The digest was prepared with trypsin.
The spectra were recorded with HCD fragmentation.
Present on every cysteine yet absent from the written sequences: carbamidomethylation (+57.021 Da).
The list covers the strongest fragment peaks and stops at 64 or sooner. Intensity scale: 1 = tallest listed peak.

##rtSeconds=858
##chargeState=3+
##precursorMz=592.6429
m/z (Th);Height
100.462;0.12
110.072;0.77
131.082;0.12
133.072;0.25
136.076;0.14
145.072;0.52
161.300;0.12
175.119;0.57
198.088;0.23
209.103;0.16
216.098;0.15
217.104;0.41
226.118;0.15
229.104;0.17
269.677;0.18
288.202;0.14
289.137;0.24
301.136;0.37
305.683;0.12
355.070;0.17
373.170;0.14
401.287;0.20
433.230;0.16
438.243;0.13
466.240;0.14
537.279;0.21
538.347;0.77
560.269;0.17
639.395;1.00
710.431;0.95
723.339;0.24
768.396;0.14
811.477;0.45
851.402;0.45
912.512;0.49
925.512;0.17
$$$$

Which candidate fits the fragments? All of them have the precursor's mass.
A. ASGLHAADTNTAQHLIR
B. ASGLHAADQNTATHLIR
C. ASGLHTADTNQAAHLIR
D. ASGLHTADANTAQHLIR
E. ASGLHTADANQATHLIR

Chosen: B (ASGLHAADQNTATHLIR). Matched b and y ions by option: 9 for A, 14 for B, 7 for C, 7 for D and 9 for E.

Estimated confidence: 0.99
Peak identities: y1 = 175.119, y2 = 288.202, y3 = 401.287, y4 = 538.347, y4++ = 269.677, y5 = 639.395, y6 = 710.431, y7 = 811.477, y8 = 925.512, b3 = 216.098, b5 = 466.240, b6 = 537.279, b8 = 723.339, b9 = 851.402, b3-H2O = 198.088, b12-H2O++ = 560.269, a2 = 131.082, a5 = 438.243, internal HA = 209.103, immonium H = 110.072